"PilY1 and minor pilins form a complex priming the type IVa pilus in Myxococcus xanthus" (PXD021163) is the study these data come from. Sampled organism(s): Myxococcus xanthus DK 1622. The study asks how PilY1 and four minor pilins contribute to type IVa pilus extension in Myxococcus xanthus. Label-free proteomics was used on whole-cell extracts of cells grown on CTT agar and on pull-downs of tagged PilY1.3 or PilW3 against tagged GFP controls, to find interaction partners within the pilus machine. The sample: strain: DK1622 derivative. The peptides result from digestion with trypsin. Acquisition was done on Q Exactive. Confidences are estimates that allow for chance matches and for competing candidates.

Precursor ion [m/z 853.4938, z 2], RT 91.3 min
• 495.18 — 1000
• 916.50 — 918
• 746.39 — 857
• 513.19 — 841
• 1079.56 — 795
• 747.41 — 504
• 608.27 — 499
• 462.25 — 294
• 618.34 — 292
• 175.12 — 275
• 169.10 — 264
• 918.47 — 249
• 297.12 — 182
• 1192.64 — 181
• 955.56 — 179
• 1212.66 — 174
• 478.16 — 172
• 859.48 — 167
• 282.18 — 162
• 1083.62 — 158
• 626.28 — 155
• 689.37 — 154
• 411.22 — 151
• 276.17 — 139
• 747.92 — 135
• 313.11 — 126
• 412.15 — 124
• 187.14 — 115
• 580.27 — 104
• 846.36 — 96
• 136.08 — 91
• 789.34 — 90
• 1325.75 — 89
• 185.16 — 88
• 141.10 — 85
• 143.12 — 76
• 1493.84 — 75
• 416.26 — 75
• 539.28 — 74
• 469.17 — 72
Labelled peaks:
175.12 → y1
955.56 → y9
1212.66 → y11
1083.62 → y10
1325.75 → y12
185.16 → a2
1493.84 → y14
416.26 → y4
First choice: LVPALEQTPLLDAVAR [good]
Mods: none
Molecular formula: C77H132N20O23
Calculated monoisotopic mass: 1704.9774 Da
Mass error: -2.6 ppm
Intensity explained: 11%
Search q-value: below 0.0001
Measured neutral mass: 1704.973 Da